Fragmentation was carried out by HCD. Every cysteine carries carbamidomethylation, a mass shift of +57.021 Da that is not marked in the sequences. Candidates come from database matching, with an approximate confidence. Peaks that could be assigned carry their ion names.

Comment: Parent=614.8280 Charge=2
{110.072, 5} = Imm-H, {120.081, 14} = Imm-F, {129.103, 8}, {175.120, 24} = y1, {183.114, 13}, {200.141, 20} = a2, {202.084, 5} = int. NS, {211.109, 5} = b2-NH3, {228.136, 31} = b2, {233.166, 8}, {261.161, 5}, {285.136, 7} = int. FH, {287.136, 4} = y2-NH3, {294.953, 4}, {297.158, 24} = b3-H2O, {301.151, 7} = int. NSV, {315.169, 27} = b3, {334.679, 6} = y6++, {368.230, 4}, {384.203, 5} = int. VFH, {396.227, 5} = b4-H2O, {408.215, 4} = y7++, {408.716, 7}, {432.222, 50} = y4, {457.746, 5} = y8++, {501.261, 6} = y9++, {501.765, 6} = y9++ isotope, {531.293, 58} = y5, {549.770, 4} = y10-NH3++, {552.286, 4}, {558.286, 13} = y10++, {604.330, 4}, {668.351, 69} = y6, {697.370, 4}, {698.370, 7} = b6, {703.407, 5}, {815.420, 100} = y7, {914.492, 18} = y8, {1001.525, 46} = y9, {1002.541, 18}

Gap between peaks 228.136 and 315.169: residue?
The residue matching the gap of 87.033 is serine (S), residue mass 87.032.

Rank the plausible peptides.
INSVFHVGAER
Estimated probability: 0.99
Other contenders: none close

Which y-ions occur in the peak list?
y1, y4, y5, y6, y7, y8, y9 and y10.

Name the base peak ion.
The ion y7 gives the peak at m/z 815.420; it corresponds to the last 7 residues (FHVGAER), charge 1+.